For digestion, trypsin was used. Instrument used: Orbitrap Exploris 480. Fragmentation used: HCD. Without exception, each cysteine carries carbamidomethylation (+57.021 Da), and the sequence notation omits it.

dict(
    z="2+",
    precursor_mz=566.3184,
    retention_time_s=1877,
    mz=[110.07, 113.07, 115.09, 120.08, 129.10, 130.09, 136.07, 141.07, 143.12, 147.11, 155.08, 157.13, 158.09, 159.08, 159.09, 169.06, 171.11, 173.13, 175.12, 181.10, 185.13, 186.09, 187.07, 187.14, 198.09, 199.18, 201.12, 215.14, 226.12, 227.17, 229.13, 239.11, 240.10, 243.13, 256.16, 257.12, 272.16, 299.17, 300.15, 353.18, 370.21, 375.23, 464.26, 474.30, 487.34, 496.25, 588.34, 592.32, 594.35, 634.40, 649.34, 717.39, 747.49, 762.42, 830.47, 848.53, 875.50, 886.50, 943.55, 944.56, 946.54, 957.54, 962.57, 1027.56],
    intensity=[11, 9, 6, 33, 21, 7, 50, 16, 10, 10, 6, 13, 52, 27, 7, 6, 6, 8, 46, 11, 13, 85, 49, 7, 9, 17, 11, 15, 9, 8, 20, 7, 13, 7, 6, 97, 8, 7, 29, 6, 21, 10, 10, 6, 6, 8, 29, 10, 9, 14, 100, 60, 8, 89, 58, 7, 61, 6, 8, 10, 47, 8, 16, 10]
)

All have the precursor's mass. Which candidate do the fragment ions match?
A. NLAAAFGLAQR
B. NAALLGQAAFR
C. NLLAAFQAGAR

Best fit: B

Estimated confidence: 0.99
Matched peaks:
mz,ion
649.34,y(6)
257.12,b(3)
762.42,y(7)
186.09,b(2)
875.50,y(8)
158.09,a(2)
946.54,y(9)
175.12,y(1)
120.08,immonium F
370.21,b(4)
229.13,a(3)
199.18,internal LL-28
185.13,internal AL
157.13,internal AL-28
240.10,b(3)-17
143.12,internal LG-28
592.32,y(5)
464.26,y(4)
227.17,internal LL
239.11,b(3)-18
299.17,internal LGQ
169.06,b(2)-17
171.11,internal LG
353.18,b(4)-17
256.16,internal AAL